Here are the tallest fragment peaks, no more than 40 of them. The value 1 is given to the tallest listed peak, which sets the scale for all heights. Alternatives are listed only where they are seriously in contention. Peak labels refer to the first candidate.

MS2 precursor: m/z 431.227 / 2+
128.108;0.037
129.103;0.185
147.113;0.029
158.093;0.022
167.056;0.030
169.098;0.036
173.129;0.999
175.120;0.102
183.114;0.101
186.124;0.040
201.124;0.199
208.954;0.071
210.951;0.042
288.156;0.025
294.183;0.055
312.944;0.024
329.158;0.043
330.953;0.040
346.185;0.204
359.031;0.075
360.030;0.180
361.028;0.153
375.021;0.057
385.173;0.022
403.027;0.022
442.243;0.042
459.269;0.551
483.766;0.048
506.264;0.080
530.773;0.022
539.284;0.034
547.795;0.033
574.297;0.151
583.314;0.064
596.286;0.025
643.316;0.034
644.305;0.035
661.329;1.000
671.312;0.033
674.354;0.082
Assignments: 175.120 y1 | 346.185 y3 | 459.269 y4 | 574.297 y5 | 661.329 y6 | 201.124 b2 | 288.156 b3 | 158.093 y1-NH3 | 329.158 y3-NH3 | 442.243 y4-NH3 | 643.316 y6-H2O | 644.305 y6-NH3 | 183.114 b2-H2O | 385.173 b4-H2O | 173.129 a2
Sequence: SLSDIGNR 99%
Mods: none
Backbone bonds with an ion: 5 of 7
Organism: Homo sapiens
Observed mass: 860.439 Da
Residues whose order the peaks leave open: S1-L2, G6-N7

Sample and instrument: The sample was taken from Homo sapiens. Fragmentation technique: HCD.